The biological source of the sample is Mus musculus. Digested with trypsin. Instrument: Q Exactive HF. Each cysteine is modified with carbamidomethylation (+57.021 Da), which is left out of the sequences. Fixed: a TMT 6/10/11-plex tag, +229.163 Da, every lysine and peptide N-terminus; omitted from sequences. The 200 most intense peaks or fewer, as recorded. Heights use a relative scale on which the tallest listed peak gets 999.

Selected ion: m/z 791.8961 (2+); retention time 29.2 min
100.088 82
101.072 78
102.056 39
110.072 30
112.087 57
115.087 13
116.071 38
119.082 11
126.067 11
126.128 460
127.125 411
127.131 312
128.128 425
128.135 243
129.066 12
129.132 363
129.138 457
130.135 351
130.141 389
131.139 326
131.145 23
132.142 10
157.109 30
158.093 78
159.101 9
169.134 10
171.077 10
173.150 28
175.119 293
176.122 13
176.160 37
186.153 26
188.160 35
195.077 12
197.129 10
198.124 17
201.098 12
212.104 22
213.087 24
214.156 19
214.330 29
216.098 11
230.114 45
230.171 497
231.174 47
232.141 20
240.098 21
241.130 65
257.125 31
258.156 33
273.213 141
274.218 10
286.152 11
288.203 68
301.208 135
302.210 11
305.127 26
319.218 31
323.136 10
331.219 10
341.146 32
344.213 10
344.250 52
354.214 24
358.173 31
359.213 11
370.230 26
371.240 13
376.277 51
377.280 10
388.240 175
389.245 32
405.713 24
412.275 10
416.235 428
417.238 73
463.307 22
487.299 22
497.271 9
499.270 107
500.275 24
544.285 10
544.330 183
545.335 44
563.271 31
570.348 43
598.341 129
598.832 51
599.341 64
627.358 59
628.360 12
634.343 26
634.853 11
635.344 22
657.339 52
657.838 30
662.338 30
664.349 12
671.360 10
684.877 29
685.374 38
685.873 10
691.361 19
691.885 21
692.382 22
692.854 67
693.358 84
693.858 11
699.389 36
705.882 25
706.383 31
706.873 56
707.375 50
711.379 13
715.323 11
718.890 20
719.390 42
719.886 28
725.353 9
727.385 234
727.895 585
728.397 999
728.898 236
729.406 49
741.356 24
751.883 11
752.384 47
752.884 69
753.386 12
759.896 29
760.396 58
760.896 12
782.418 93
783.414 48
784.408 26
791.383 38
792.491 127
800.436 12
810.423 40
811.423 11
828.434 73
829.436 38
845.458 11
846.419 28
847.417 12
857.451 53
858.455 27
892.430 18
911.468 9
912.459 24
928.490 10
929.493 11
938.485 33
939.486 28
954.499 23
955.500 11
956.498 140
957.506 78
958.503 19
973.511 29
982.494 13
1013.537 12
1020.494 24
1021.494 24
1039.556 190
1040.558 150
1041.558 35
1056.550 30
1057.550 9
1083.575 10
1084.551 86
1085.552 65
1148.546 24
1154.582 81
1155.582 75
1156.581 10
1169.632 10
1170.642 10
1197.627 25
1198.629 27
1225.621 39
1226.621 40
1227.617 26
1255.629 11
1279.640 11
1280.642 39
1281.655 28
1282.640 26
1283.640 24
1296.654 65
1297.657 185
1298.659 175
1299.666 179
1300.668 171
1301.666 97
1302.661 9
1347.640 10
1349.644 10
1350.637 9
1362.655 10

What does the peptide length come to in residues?
Its length is 11 residues.

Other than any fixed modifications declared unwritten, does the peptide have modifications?
Yes: oxidation on M3 and oxidation on M10.

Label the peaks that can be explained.
101.072 = immonium Q, 102.056 = immonium E, 112.087 = immonium R-NH3, 126.128 = reporter, 127.125 = reporter, 127.131 = reporter, 128.128 = reporter, 128.135 = reporter, 129.132 = reporter, 129.138 = reporter, 130.135 = reporter, 130.141 = reporter, 131.139 = reporter, 131.145 = reporter, 132.142 = reporter+i, 157.109 = y1-H2O, 158.093 = y1-NH3, 175.119 = y1, 176.122 = y1+i, 230.171 = whole tag, 231.174 = whole tag+i, 258.156 = y2-CH4SO, 273.213 = a1, 274.218 = a1+i, 301.208 = b1, 302.210 = b1+i, 305.127 = y2-NH3, 371.240 = y3-CH4SO, 388.240 = a2, 389.245 = a2+i, 416.235 = b2, 417.238 = b2+i, 499.270 = b3-CH4SO, 500.275 = b3-CH4SO+i, 563.271 = b3, 598.341 = b4-CH4SO, 599.341 = b4-CH4SO+i, 627.358 = y5-CH4SO, 628.360 = y5-CH4SO+i, 634.343 = a4, 635.344 = a4+i, 662.338 = b4, 691.361 = y5, 727.385 = b5-CH4SO, 759.896 = p-CH4SO²⁺, 828.434 = b6-CH4SO, 829.436 = b6-CH4SO+i, 857.451 = y7-CH4SO, 858.455 = y7-CH4SO+i, 892.430 = b6, 1020.494 = b7, 1021.494 = b7+i, 1084.551 = b8-CH4SO, 1085.552 = b8-CH4SO+i, 1148.546 = b8, 1197.627 = b9-CH4SO, 1198.629 = b9-CH4SO+i

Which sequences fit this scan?
#1 ADM(+15.99)VETQQLM(+15.99)R (99%)

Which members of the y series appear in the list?
y1 and y5.